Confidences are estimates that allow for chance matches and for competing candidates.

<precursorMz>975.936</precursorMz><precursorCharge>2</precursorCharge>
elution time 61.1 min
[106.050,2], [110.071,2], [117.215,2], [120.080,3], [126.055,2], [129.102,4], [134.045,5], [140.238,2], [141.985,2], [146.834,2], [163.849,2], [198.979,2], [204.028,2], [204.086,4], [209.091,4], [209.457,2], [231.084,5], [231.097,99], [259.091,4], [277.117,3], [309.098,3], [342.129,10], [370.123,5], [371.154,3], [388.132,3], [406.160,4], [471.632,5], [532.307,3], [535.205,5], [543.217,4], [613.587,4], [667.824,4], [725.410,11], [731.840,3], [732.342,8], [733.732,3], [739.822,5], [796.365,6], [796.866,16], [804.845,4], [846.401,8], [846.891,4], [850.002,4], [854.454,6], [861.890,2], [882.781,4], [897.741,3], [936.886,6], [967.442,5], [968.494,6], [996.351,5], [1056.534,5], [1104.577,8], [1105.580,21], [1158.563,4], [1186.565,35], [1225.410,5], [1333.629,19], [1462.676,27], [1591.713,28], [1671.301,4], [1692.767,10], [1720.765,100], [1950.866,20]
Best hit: LPRNMIENSMFEEEPD
Match confidence: secure
Explained intensity: 65%; Bonds covered: 9 of 15; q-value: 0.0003; Observed mass: 1949.857 Da
Labelled peaks: 134.05 = y1; 231.10 = y2; 725.41 = b6; 854.45 = b7; 968.49 = b8; 1186.57 = b10; 1333.63 = b11; 1462.68 = b12; 731.84 = b12^2; 1591.71 = b13; 796.37 = b13^2; 1720.77 = b14; 342.13 = y3-H2O; 1692.77 = a14; 259.09 = int EE; 277.12 = int FE; 370.12 = int EEE-H2O; 388.13 = int EEE; 406.16 = int FEE; 535.21 = int FEEE; 120.08 = F immonium

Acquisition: Biological source: Bos taurus. Undigested sample; no protease applied.